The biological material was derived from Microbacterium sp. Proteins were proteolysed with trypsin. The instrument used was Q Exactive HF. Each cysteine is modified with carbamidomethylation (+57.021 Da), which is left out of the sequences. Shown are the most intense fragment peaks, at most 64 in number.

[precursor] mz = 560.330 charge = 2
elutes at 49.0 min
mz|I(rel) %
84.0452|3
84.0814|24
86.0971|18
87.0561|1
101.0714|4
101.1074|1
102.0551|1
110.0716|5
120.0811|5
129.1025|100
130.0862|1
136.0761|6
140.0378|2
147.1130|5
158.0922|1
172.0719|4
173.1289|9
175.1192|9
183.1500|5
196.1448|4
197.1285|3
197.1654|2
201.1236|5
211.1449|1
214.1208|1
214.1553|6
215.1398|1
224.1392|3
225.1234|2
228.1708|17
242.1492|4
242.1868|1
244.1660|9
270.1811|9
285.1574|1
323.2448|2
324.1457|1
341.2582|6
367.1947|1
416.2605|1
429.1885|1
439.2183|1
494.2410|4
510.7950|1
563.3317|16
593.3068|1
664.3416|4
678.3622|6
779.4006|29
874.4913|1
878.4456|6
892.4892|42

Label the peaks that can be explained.
y8 = 892.4892, y7 = 779.4006, immonium K-17 = 84.0814, immonium L/I = 86.0971, b2 = 228.1708, y5 = 563.3317, y1 = 175.1192, y6 = 678.3622, b3 = 341.2582, immonium F = 120.0811, GIA internal = 242.1492, b3-18 = 323.2448, y1-17 = 158.0922, b8 = 874.4913, immonium K = 101.1074, b2-17 = 211.1449, y4 = 416.2605, y9(2+) = 510.7950

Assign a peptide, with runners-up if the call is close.
VKITDFGIAR
Chance of being right: 99%

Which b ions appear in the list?
b2, b3 and b8.

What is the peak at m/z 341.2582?
The ion at m/z 341.2582 is b3, corresponding to the first 3 residues (VKI), charge 1+.

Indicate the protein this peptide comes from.
non-specific serine/threonine protein kinase (DC432_03965, A0A2T7WVB1, Microbacterium testaceum), residues 150 to 159; it is shared, with other genes numbering 6.